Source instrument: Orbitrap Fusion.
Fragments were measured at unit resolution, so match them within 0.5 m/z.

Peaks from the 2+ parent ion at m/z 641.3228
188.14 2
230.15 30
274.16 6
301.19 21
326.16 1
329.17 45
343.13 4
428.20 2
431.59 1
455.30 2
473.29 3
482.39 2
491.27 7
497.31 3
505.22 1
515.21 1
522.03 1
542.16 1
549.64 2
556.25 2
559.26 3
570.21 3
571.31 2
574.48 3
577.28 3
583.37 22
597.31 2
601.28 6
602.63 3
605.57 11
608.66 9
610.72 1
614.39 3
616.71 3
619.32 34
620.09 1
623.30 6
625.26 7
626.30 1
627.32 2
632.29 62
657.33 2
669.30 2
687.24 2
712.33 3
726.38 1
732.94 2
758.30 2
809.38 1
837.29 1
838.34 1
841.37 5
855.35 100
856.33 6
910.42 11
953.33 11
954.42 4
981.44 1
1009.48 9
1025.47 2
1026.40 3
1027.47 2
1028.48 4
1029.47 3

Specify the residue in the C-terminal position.
It is arginine (R).

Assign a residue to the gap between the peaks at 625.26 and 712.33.
Gap: 87.07 | Match: serine (S) | Residue mass: 87.03

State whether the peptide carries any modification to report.
Yes, it carries a TMT 6/10/11-plex tag on the N-terminus and phosphorylation on S7.

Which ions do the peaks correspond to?
y_8-H3PO4+ = 855.35, p-H2O++ = 632.29, b_1+ = 329.17, a_1+ = 301.19, b_7-H3PO4+ = 910.42, y_8+ = 953.33, b_8-H3PO4+ = 1009.48, b_4+ = 625.26, y_2+ = 274.16, b_6+ = 841.37, y_3-H3PO4+ = 343.13, y_8+ 13C = 954.42, y_4+ = 570.21, y_5-H3PO4+ = 559.26, b_3+ = 497.31, b_5+ = 712.33, y_8-H3PO4++ = 428.20, a_4+ = 597.31, y_7-H3PO4+ = 758.30, y_4+ 13C = 571.31, y_6-H3PO4+ = 687.24, b_4+ 13C = 626.30

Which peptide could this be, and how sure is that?
(+229.16)-VPAQSES(+79.97)VR (prob. 0.99)

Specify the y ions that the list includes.
y2, y4 and y8.